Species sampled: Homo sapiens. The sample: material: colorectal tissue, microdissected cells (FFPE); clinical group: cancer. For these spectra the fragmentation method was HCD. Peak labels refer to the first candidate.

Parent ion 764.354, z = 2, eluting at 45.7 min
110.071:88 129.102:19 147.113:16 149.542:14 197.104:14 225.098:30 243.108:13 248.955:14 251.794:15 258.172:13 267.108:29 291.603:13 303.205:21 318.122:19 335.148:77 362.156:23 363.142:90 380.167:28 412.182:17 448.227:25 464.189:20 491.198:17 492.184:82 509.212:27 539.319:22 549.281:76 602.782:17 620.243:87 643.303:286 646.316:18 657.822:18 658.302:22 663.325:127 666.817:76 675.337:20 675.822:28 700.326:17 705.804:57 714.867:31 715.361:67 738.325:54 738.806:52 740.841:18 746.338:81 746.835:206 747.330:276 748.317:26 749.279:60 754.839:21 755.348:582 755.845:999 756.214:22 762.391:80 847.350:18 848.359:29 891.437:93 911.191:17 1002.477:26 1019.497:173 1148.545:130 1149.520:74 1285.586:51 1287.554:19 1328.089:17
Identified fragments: y2 (335.148) | y3 (448.227) | y4 (549.281) | y5 (663.325) | y6 (762.391) | y7 (891.437) | y8 (1019.497) | y9 (1148.545) | y10 (1285.586) | y10^2+ (643.303) | y11^2+ (700.326) | b2 (243.108) | b3 (380.167) | b4 (509.212) | b11^2+ (675.337) | y2-NH3 (318.122) | y8-NH3 (1002.477) | b2-H2O (225.098) | b3-H2O (362.156) | b3-NH3 (363.142) | b4-H2O (491.198) | b4-NH3 (492.184) | b5-NH3 (620.243) | b6-NH3 (749.279) | b7-NH3 (848.359) | b11-NH3^2+ (666.817) | prec-H2O^2+ (755.348) | prec-NH3^2+ (755.845) | int. HE (267.108) | imm H (110.071)
ID: QNHEQEVNTLRC(cam) [0.99]
Chemical formula: C60H98N22O23S
Theoretical neutral mass: 1526.6896 Da
Share of listed intensity explained: 72%
Cleavages seen: 11 of 11